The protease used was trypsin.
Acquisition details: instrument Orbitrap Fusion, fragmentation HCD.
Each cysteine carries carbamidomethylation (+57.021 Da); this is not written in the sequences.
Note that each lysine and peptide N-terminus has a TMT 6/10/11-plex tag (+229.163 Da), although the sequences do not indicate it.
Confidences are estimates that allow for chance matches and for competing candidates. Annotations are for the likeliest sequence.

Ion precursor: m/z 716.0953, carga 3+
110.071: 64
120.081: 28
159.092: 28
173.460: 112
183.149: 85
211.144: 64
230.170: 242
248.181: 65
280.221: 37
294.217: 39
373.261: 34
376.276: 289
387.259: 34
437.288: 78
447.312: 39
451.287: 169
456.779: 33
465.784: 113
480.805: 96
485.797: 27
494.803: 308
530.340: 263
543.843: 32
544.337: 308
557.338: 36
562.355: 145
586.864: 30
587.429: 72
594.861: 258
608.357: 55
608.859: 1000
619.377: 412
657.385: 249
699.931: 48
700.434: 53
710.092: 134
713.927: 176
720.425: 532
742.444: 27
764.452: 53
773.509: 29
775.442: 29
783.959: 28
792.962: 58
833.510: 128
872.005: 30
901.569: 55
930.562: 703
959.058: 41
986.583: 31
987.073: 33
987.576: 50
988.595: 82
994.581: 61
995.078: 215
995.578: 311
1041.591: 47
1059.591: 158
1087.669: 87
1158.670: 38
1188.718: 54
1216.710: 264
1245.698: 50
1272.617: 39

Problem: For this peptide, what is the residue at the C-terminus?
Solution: Residue: lysine (K).

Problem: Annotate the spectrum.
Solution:
imm. W 159.092
int(PL-CO) 183.149
int(PL) 211.144
cleaved tag 230.170
b1^2 294.217
y1 376.276
b2^2 387.259
b3^2 451.287
y6-H2O^2 456.779
y6^2 465.784
b4-H2O^2 485.797
b4^2 494.803
b5^2 544.337
y2 562.355
b1 587.429
b6^2 608.859
y3 619.377
b7^2 657.385
p-H2O^3 710.092
b8^2 713.927
y4 720.425
b9^2 764.452
b2 773.509
b10-H2O^2 783.959
b10^2 792.962
y5 833.510
b3 901.569
y6 930.562
b4 988.595
y7-H2O 1041.591
b5 1087.669
y8 1158.670
a6 1188.718
b6 1216.710
y9 1245.698

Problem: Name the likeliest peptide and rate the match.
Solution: KWQSVEPLTGWK (firm)

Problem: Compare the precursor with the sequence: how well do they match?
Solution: The theoretical m/z is 716.0924, which gives an error of +4.0 ppm.

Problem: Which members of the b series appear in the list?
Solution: b1, b2, b3, b4, b5, b6, b7, b8, b9 and b10.